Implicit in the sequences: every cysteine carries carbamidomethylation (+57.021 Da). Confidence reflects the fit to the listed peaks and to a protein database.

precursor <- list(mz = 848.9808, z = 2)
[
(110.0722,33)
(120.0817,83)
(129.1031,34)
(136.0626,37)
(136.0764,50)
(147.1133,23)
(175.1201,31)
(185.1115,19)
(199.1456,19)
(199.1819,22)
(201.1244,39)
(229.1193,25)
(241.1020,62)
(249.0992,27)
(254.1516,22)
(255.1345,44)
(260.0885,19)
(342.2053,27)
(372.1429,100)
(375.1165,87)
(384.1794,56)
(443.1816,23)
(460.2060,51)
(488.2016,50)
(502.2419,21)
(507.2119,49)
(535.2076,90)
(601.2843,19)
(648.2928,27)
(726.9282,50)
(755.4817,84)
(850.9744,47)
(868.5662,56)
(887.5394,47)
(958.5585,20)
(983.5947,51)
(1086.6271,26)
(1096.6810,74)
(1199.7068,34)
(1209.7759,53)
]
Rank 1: SGDDIIIDIPLGTIVR (confidence 99%)
Modifications: none | Calculated monoisotopic mass: 1695.9407 Da | Explained intensity: 32% | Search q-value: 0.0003 | Source protein: GTPase (MTG2, Q59PR1) | Organism: Candida albicans | Observed mass: 1695.947 Da | Order taken from the database: S1-D3, P10-V15
Ions assigned: 375.12 -> b4; 755.48 -> y7; 1096.68 -> y10; 868.57 -> y8; 983.59 -> y9; 460.21 -> a5; 488.20 -> b5; 175.12 -> y1; 342.21 -> internal DII; 601.28 -> b6; 260.09 -> b3

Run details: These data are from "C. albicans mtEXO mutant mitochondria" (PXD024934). This one is from Candida albicans. Recorded for this sample: material: isolated mitochondria; extract: FASP trypsin digest. Protease: trypsin. The peptide ions were fragmented by HCD; the mass spectrometer was LTQ Orbitrap Elite.